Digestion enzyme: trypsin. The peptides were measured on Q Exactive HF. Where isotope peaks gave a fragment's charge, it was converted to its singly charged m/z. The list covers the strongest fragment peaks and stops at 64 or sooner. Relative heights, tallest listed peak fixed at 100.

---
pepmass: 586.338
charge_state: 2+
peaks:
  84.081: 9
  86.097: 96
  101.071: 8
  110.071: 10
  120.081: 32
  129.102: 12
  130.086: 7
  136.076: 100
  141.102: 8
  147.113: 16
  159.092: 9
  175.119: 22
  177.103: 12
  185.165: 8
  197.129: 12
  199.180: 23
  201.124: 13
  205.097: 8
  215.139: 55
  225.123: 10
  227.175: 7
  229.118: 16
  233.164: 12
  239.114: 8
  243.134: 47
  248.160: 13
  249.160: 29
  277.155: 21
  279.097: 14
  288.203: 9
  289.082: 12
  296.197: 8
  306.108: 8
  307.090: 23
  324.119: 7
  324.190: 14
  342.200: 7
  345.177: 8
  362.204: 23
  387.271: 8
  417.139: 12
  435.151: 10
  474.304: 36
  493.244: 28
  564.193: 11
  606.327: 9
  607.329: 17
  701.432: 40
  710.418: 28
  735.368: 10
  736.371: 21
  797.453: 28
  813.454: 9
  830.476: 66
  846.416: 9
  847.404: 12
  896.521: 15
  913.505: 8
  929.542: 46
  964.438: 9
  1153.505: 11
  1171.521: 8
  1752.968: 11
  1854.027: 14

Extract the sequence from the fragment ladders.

Precursor record: m/z 586.338 | charge 2+ | neutral mass 1170.661 Da.

Take water plus a proton (19.018) as the start and read the y series from the C-terminus:
y1 175.119: +156.101 = R
y2 288.203: +113.084 = L/I
y3 387.271: +99.068 = V
y4 474.304: +87.033 = S
y6 701.432: +227.128 = a mass that would fit A + R, or L/I + N, or Q + V
y7 830.476: +129.044 = E
y8 929.542: +99.066 = V
Mass difference, last y ion to MH+: 242.13 = a mass that would fit E + L/I, or K + N

For the b series, read from the N-terminus and start from a proton (1.007):
b2 243.134: +242.127 = a mass that would fit E + L/I, or K + N
b3 342.200: +99.066 = V

The steps fix [242.127 Da]VE[227.128 Da]SVLR, where a mass stands for residues that they leave open. L stands for leucine or isoleucine, which have the same mass.

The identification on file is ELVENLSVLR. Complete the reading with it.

Gap 242.127 -> EL (242.127)
Gap 227.128 -> NL (227.127)
Whole peptide: calculated 1170.661 Da, measured 1170.661.

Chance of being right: 0.99
Peaks accounted for:
y1	175.119
y2	288.203
y3	387.271
y4	474.304
y6	701.432
y7	830.476
y8	929.542
b2	243.134
b3	342.200
y7-NH3	813.454
b2-H2O	225.123
b3-H2O	324.190
a2	215.139
imm(L/I)	86.097